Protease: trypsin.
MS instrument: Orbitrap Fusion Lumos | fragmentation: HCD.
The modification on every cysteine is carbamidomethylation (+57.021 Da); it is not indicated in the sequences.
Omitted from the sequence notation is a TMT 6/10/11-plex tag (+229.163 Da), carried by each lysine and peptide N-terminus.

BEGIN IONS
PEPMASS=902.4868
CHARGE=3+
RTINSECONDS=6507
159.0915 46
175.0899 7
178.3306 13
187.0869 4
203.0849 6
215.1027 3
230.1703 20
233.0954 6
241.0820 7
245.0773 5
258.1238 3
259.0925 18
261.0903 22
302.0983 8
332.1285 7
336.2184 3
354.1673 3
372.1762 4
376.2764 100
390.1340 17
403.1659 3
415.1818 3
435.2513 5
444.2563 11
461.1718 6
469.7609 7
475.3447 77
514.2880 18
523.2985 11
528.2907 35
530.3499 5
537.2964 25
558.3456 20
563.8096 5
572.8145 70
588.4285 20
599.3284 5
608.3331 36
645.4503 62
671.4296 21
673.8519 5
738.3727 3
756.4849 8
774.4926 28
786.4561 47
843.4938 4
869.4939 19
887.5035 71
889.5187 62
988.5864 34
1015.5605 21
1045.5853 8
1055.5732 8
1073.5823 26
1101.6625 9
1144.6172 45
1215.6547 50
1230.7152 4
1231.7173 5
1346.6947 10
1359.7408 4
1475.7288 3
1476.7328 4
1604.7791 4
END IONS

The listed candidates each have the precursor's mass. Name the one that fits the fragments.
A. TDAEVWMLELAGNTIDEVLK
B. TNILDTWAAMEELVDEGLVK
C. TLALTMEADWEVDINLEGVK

Candidate B. b and y ions matched to peaks: 2 for A, 19 for B and 3 for C.

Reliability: 99%
Peak labels: 376.28 (y1), 475.34 (y2), 588.43 (y3), 645.45 (y4), 774.49 (y5), 889.52 (y6), 988.59 (y7), 1101.66 (y8), 1230.72 (y9), 558.35 (b3), 671.43 (b4), 786.46 (b5), 887.50 (b6), 1073.58 (b7), 1144.62 (b8), 1215.65 (b9), 1346.69 (b10), 1475.73 (b11), 1604.78 (b12), 756.48 (y5-H2O), 869.49 (b6-H2O), 1055.57 (b7-H2O), 530.35 (a3), 1045.59 (a7), 175.09 (int(AM-CO)), 203.08 (int(AM)), 215.10 (int(VD)), 233.10 (int(ME-CO)), 241.08 (int(EE-H2O)), 245.08 (int(DE)), 258.12 (int(WA)), 259.09 (int(EE)), 261.09 (int(ME)), 302.10 (int(DEG)), 332.13 (int(AME)), 354.17 (int(EEL-H2O)), 372.18 (int(EEL)), 390.13 (int(MEE)), 403.17 (int(AAME)), 415.18 (int(DEGL)), 461.17 (int(AMEE)), 159.09 (imm. W), 230.17 (cleaved tag), 1231.72 (y9 isotope), 1476.73 (b11 isotope)